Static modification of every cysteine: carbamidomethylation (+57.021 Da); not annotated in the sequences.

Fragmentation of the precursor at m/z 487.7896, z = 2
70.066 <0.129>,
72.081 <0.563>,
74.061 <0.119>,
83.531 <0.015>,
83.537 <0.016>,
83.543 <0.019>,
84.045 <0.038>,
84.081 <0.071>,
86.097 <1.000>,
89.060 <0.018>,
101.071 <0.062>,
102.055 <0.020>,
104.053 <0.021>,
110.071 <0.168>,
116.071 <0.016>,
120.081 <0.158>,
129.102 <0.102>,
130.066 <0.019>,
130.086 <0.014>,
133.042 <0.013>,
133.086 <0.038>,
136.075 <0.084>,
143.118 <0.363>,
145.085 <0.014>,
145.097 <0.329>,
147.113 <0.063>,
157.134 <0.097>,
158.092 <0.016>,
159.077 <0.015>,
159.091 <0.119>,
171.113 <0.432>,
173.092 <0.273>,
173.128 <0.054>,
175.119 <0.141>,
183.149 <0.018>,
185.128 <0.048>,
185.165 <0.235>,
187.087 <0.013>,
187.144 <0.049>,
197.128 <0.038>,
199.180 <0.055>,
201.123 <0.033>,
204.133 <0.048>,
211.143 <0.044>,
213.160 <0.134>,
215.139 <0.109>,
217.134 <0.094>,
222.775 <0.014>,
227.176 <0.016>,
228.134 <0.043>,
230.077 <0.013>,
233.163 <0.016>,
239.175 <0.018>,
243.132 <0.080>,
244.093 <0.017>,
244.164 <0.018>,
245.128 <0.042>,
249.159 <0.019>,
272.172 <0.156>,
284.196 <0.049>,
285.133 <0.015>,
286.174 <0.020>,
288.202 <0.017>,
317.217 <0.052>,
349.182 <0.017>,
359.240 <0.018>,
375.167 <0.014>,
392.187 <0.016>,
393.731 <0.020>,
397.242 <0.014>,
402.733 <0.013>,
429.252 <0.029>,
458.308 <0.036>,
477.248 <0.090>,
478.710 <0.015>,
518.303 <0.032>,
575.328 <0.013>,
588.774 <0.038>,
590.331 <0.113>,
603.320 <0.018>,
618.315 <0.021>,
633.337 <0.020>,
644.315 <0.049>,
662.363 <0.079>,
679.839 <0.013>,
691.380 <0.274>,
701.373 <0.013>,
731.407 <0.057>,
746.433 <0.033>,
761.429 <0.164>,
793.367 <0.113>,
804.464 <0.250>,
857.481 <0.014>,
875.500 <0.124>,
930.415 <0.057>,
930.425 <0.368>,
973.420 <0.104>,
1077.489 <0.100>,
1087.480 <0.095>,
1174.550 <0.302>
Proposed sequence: VALTLCLGK
P(correct): 80%
Other candidates: VAITLCLGK (prob. 20%)
Neutral mass: 973.565 Da
Fragment matches (best match):
72.081	imm(V)
74.061	imm(T)
84.081	imm(K-NH3)
86.097	imm(L/I)
129.102	y1-H2O+
130.086	y1-NH3+
133.042	imm(C(cam))
143.118	a2+
147.113	y1+
171.113	b2+
204.133	y2+
284.196	b3+
286.174	internal-ALT
317.217	y3+
375.167	internal-TLC
393.731	y7-H2O++
402.733	y7++
429.252	y8-H2O++
477.248	y4+
590.331	y5+
691.380	y6+
804.464	y7+
857.481	y8-H2O+
875.500	y8+

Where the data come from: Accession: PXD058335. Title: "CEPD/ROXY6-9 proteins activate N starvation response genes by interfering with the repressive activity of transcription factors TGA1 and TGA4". The sample derives from Arabidopsis thaliana. The enzyme used for digestion was trypsin. The spectra were recorded on Q Exactive HF. The software merged each recognised isotope cluster into one peak at charge 1.